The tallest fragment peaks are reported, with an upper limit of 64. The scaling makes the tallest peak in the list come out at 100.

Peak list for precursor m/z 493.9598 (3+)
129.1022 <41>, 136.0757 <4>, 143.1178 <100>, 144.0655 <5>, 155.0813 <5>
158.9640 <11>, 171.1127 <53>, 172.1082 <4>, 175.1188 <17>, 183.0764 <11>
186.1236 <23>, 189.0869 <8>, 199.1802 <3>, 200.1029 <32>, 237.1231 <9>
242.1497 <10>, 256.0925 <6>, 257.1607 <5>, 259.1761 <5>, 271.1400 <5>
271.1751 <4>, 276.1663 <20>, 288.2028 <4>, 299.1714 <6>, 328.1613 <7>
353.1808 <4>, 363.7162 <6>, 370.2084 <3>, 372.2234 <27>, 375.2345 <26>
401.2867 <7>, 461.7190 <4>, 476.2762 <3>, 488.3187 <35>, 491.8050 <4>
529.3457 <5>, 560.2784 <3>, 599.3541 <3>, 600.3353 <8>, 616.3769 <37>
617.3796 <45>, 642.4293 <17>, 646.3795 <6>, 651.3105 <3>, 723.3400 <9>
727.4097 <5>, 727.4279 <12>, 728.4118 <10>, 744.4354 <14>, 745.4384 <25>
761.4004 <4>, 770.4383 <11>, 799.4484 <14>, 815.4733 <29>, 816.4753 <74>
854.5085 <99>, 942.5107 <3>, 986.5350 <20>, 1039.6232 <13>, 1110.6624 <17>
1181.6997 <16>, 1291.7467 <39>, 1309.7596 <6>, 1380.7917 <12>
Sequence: VAQAAGKPDLQILR, 0.99
Calculated monoisotopic mass: 1478.8569 Da
Share of listed intensity explained: 44%
Protein's organism: Nitrososphaera viennensis
Neutral mass: 1478.858 Da
Stretches of unproven order: P8-D9
Ion assignments: 175.12 (y1 +R); 288.20 (y2 +L); 401.29 (y3 +I); 529.35 (y4 +Q); 642.43 (y5 +L); 854.51 (y7 +PD); 491.81 (y8++ +K); 1039.62 (y9 +G); 1110.66 (y10 +A); 1181.70 (y11 +A); 1309.76 (y12 +Q); 1380.79 (y13 +A); 171.11 (b2 +VA); 299.17 (b3 +Q); 370.21 (b4 +A); 1291.75 (y12-H2O); 646.38 (y12-H2O++); 353.18 (b4-NH3); 143.12 (a2); 271.18 (a3); 200.10 (internal-AAG); 257.16 (internal-AGK); 271.14 (internal-AQA); 328.16 (internal-QAAG)

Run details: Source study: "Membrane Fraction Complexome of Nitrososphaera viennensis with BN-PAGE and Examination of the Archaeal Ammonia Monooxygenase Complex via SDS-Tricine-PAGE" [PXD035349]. The material is from Nitrososphaera viennensis EN76. Experimental condition: strain: EN76; material: membrane fraction; medium: freshwater medium with ammonium chloride and pyruvate; setting: continuous bioreactor culture; extract: n-dodecyl-beta-D-maltoside solubilised membrane proteins, gel bands. Digested with trypsin. Measurements were performed with Q Exactive HF as the instrument. Charge deconvolution was applied to those fragments whose charge was readable.